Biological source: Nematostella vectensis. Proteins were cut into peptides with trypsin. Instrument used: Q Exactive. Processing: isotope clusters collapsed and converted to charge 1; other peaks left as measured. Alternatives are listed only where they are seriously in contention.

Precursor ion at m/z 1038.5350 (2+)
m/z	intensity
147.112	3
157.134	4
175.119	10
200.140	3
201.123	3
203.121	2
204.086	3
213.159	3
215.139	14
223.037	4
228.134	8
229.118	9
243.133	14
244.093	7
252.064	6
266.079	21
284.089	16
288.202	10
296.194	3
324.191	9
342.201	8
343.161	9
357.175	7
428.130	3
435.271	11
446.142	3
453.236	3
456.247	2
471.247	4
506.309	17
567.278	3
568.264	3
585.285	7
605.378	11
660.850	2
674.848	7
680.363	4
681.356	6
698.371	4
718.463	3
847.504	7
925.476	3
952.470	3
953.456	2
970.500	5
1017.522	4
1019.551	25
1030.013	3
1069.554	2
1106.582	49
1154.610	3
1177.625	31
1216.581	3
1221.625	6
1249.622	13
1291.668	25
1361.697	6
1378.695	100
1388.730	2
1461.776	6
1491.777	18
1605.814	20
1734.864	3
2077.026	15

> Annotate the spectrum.
175.119 y1
288.202 y2
435.271 y3
506.309 y4
605.378 y5
718.463 y6
847.504 y7
1019.551 y9
1106.582 y10
1177.625 y11
1291.668 y12
1378.695 y13
1491.777 y14
1605.814 y15
1734.864 y16
243.133 b2
342.201 b3
471.247 b4
585.285 b5
698.371 b6
324.191 b3-H2O
453.236 b4-H2O
567.278 b5-H2O
568.264 b5-NH3
680.363 b6-H2O
952.470 b9-H2O
953.456 b9-NH3
215.139 a2
1030.013 p-NH3++
200.140 internal NI-CO
201.123 internal IS
213.159 internal LV
228.134 internal NI
229.118 internal VE
244.093 internal EN
343.161 internal VEN
357.175 internal ENI
456.247 internal LVEN

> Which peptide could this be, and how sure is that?
ELVENISNASGDEIVAFLR
How sure: almost certain
Competing matches: none found

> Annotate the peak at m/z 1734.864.
The m/z 1734.864 peak is y16, meaning the last 16 residues (ENISNASGDEIVAFLR), charge 1+.

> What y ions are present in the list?
y1, y2, y3, y4, y5, y6, y7, y9, y10, y11, y12, y13, y14, y15 and y16.